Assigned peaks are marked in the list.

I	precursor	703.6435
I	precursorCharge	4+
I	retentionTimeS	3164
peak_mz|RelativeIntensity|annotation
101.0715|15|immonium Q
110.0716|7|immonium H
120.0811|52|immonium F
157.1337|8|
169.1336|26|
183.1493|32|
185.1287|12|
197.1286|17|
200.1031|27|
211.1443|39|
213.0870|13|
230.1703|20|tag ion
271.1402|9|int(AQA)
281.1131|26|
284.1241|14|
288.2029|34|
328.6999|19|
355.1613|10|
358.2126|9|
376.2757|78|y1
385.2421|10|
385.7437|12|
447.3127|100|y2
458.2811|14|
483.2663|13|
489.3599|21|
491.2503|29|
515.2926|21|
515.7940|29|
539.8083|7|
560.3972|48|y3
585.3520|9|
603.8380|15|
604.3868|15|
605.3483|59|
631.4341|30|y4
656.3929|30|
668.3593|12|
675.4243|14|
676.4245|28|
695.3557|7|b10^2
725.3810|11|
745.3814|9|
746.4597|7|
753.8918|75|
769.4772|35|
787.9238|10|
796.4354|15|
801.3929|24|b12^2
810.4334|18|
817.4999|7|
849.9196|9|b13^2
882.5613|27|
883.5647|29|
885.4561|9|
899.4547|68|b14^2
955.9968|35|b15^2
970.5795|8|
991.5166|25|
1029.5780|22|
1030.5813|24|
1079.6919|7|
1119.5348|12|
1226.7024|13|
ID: (tmt)-TDFVEVAFNHPDPVIAQAALAK(tmt)
Posterior probability: 90%
Share of listed intensity explained: 34%
Bonds covered: 9 of 21
Neutral mass: 2810.545 Da
Stretches of unproven order: T1-H10, P11-D12, A16-A18

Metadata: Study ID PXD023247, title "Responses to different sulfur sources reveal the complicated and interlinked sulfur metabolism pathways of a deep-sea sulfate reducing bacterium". Species: Oceanidesulfovibrio marinus. Experimental condition: run type: fraction series; strain: CS1; material: cells. Digested with trypsin. Fragmentation by HCD; spectra measured on Q Exactive Plus.